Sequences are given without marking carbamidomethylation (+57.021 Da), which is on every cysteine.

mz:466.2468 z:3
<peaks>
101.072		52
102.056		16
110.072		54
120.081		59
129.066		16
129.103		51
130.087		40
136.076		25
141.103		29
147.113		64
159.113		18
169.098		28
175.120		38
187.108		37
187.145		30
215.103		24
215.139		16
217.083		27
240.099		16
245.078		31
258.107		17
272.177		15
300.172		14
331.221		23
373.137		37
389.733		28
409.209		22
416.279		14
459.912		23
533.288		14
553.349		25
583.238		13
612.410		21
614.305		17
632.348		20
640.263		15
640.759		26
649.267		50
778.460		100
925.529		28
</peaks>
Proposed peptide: VDEQFPQHGLVK, 0.99
PTMs: none; Elemental formula: C63H97N17O19; Monoisotopic mass: 1395.7147 Da; Precursor mass error: +2.8 ppm; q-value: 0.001; Protein: Immunoglobulin heavy constant epsilon (IGHE, A0A9L0S2W4); Position in protein: 160-171; Neutral mass: 1395.719 Da; Order not fixed by the main ion series: V1-D2, E3-Q4, P6-Q7, H8-V11
Matched peaks:
y1	147.113
y5	553.349
y7	778.460
y7++	389.733
y8	925.529
b2	215.103
y1-H2O	129.103
y1-NH3	130.087
a2	187.108
int DEQ	373.137
int PQHGL	533.288
immonium Q	101.072
immonium E	102.056
immonium H	110.072
immonium F	120.081

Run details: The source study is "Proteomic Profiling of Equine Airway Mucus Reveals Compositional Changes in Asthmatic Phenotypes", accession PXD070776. The sample material stems from Equus caballus. The sample: material: airway mucus from bronchoalveolar lavage fluid; extract: Alcian Blue precipitated mucus pellet, FASP tryptic digest. Enzyme: trypsin. Spectra were acquired by HCD fragmentation; the instrument was Q Exactive HF.